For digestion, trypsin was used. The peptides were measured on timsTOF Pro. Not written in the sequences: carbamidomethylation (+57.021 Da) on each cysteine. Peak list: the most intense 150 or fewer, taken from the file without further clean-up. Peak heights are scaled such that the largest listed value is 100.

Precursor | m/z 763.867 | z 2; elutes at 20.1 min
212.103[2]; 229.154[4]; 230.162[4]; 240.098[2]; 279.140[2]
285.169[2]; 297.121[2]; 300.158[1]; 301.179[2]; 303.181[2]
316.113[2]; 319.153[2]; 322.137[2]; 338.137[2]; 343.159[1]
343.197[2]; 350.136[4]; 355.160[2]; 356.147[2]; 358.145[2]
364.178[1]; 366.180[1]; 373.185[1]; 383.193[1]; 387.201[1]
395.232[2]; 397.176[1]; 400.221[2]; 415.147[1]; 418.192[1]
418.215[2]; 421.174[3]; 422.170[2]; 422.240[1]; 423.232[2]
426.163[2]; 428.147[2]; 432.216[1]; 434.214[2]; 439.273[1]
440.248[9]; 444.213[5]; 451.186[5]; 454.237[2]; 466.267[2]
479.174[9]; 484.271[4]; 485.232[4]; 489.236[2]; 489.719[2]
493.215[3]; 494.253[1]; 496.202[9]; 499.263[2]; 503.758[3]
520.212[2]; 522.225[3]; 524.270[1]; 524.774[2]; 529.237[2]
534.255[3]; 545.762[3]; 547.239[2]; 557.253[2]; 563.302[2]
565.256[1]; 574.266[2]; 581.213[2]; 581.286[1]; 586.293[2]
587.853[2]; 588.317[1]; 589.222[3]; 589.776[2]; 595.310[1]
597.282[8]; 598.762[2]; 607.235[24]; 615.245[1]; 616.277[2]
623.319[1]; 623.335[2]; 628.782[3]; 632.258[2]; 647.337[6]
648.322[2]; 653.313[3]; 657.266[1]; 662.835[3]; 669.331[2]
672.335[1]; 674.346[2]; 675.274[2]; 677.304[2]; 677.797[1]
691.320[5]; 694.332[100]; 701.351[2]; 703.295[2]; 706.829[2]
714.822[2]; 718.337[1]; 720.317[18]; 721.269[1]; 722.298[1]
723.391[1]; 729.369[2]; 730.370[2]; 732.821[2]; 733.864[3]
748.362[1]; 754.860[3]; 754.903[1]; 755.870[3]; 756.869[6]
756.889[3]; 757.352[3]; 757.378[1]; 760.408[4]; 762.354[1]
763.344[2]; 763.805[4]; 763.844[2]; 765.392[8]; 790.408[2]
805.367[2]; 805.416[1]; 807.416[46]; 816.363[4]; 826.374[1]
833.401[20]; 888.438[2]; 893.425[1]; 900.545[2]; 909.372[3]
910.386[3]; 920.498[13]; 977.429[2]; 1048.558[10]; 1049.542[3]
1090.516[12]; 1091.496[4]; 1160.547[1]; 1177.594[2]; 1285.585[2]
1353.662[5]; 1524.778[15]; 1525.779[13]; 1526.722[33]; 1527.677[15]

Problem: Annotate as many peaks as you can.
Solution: 285.169 [y2-H2O] | 303.181 [y2] | 322.137 [a3] | 350.136 [b3] | 421.174 [YEQ internal] | 434.214 [y3] | 479.174 [b4] | 524.774 [y8²⁺] | 534.255 [YEQL internal] | 589.222 [b5-H2O] | 597.282 [y4] | 607.235 [b5] | 677.304 [y5-NH3] | 694.332 [y5] | 703.295 [b6-NH3] | 720.317 [b6] | 754.860 [parent-H2O²⁺] | 807.416 [y6] | 816.363 [b7-NH3] | 833.401 [b7] | 920.498 [y7] | 1048.558 [y8] | 1177.594 [y9] | 1526.722 [parent]

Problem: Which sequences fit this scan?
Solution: DAYEQLLPYMQR
Match probability: 99%
Close rivals: none close

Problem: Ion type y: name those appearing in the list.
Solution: y2, y3, y4, y5, y6, y7, y8 and y9.

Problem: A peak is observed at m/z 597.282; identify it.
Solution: The peak at m/z 597.282 comes from y4, that is, the last 4 residues (YMQR), charge 1+.

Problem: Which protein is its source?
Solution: Phospholipid/glycerol acyltransferase (Amuc_0593, B2UPF3), residues 593 to 604.